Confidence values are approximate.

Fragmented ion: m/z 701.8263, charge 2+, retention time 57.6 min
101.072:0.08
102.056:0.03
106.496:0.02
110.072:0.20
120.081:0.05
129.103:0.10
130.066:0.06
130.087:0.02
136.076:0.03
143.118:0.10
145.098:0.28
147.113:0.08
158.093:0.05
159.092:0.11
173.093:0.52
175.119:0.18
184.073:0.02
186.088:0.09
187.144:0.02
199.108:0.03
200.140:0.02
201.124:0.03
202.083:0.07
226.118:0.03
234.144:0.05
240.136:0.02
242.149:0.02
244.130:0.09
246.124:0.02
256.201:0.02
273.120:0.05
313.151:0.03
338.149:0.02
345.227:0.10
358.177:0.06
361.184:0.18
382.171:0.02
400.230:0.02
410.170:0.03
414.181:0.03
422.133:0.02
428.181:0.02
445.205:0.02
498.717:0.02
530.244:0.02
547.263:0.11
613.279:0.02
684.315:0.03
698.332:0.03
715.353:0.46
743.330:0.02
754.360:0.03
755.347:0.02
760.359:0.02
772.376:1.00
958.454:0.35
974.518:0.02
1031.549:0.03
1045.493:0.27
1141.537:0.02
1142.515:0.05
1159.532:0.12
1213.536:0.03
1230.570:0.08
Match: TAANSWGPAWGER
Confidence in the match: 99%
Alternatives: none in contention
PTMs: none
Formula: C62H87N19O19
Monoisotopic mass: 1401.6426 Da
Error: -3.2 ppm
Matched intensity: 76%
From protein: Tubulointerstitial nephritis antigen-like (TINAGL1, Q9GZM7)
Taxon: Homo sapiens
Peptide ends: one end was not made by the enzyme
Annotated peaks:
772.376	y7
173.093	b2
715.353	y6
958.454	y8
145.098	a2
1045.493	y9
175.119	y1
361.184	y3
1159.532	y10
547.263	y4
159.092	Imm-W
244.130	b3
186.088	int. AN
1230.570	y11
202.083	int. NS
358.177	b4
273.120	int. ANS
158.093	y1-NH3
1142.515	y10-NH3
226.118	b3-H2O
754.360	y7-H2O
102.056	Imm-E
1213.536	y11-NH3
698.332	y6-NH3
445.205	b5
755.347	y7-NH3
428.181	b5-NH3
613.279	b6-H2O
184.073	int. NS-H2O

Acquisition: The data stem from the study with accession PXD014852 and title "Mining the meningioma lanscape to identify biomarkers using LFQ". The biological source of the sample is Homo sapiens. The protease here was trypsin. The peptide ions were fragmented by HCD; the mass spectrometer was Q Exactive.